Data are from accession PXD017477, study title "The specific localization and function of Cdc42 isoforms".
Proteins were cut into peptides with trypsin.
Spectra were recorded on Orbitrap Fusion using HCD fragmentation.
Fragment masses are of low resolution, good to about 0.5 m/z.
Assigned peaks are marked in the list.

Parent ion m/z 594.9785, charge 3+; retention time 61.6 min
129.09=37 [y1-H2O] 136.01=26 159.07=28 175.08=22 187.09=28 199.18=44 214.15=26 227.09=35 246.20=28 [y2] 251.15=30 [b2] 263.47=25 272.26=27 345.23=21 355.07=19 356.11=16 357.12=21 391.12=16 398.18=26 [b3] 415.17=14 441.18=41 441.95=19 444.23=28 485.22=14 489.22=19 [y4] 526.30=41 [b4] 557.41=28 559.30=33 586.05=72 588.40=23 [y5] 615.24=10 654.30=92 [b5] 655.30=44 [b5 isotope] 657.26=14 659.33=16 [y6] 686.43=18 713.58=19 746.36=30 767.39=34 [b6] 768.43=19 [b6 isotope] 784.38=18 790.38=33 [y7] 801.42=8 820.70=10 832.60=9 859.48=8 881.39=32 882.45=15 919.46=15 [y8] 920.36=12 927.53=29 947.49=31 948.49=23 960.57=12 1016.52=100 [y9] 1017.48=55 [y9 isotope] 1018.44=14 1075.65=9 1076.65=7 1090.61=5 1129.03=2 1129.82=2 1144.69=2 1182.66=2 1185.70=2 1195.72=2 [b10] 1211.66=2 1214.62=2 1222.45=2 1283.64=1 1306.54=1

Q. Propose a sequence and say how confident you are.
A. HLFQQLPEMAVQDVK
Confidence in the match: 0.99

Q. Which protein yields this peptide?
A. Fanconi-associated nuclease 1 (FAN1, Q9Y2M0), residues 764 to 778.

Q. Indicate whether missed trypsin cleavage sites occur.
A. None present.